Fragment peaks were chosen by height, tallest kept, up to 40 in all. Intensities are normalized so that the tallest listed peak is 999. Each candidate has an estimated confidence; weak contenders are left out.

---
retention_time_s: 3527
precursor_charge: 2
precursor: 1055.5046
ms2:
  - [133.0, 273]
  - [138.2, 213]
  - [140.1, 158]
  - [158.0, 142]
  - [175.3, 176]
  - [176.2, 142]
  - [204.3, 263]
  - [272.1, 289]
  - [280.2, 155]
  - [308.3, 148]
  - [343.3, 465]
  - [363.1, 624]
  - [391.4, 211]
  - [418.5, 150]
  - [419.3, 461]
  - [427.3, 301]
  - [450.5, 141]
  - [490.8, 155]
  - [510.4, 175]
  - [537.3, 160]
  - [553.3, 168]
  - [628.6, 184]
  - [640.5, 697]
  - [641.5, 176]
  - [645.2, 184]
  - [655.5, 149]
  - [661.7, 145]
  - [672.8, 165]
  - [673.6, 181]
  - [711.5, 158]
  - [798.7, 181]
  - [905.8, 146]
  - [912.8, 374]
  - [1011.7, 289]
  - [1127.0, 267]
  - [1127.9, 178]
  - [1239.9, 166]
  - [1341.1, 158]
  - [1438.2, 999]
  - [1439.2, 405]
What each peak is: y14+ (1438.2), y6+ (640.5), b3+ (363.1), y3+ (343.3), y14+ M+1 (1439.2), y9+ (912.8), y10+ (1011.7), y11+ (1127.0), a5+ (645.2), b5+ (673.6), y8+ (798.7), y11+ M+1 (1127.9), y1+ or a2+ (175.3), y6+ M+1 (641.5), b4+ (510.4), y12+ (1239.9), y7+ (711.5), y13+ (1341.1), b5-H2O+ (655.5)
Interpretation: SN[Deamidated]C[Carbamidomethyl]FYPTLDVNSAPSLPAR
ID confidence: 98%
Chemical formula: C92H140N24O31S | Intensity explained: 59% | Bonds covered: 12 of 18 | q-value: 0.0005

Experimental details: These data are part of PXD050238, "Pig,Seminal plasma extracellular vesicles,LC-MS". The sample was prepared from Sus scrofa domesticus. Recorded for this sample: strain: Yorkshire; material: seminal plasma extracellular vesicles; extract: ultracentrifugation-isolated vesicles, urea lysis, FASP trypsin digest. Digested with trypsin. Instrument: Orbitrap Fusion, HCD. Fragment tolerance: 0.5 m/z.